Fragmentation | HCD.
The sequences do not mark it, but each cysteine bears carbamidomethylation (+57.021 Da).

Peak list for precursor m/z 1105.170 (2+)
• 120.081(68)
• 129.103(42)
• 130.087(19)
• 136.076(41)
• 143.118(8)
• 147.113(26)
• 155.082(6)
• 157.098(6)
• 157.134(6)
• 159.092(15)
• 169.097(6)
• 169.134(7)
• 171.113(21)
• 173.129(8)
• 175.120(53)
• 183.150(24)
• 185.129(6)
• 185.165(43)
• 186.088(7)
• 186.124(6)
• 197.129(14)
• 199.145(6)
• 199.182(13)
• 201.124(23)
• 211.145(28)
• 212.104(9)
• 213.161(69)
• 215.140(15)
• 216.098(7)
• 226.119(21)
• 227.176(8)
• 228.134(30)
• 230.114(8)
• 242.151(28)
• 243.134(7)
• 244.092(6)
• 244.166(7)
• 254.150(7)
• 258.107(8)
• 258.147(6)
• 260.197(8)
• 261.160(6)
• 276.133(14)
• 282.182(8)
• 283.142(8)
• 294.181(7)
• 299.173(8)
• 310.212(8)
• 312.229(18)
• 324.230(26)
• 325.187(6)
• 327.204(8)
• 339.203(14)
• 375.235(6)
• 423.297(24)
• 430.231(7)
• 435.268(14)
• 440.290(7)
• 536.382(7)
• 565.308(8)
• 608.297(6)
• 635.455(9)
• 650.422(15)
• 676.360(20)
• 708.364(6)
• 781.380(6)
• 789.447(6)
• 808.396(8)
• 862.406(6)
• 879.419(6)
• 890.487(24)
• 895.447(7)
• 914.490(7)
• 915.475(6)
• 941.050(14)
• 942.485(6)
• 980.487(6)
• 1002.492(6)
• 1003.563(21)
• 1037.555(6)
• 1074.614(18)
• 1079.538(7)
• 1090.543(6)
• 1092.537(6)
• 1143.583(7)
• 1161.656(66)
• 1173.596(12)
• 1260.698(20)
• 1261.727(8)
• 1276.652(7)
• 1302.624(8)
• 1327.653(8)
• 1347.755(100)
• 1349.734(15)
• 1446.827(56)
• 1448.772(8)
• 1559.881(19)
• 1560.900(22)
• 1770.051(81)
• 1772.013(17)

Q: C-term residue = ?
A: Arginine, written R.

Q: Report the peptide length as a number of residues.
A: The peptide has 21 residues.

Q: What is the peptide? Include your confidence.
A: LVVQPLLVSVSALTLATETVR, probability 0.90

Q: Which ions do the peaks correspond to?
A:
- 175.12: y1
- 375.24: y3
- 676.36: y6
- 789.45: y7
- 890.49: y8
- 1003.56: y9
- 1074.61: y10
- 1161.66: y11
- 1260.70: y12
- 1347.76: y13
- 1446.83: y14
- 1559.88: y15
- 1770.05: y17
- 213.16: b2
- 312.23: b3
- 440.29: b4
- 650.42: b6
- 941.05: y18-NH3(2+)
- 185.17: a2
- 157.13: int(AL-CO)
- 173.13: int(TV-CO)
- 183.15: int(PL-CO)
- 185.13: int(AL)
- 197.13: int(LT-H2O)
- 199.15: int(VV)
- 199.18: int(LL-CO)
- 201.12: int(TV)
- 211.15: int(PL)
- 215.14: int(LT)
- 226.12: int(QP)
- 227.18: int(LL)
- 228.13: int(VQ)
- 258.15: int(VSA)
- 324.23: int(PLL)
- 325.19: int(VQP)
- 327.20: int(VVQ)
- 339.20: int(QPL)
- 423.30: int(PLLV)

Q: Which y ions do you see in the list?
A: y1, y3, y6, y7, y8, y9, y10, y11, y12, y13, y14, y15 and y17.

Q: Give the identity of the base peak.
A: m/z 1347.755 is identified as y13, representing the last 13 residues (SVSALTLATETVR), charge 1+.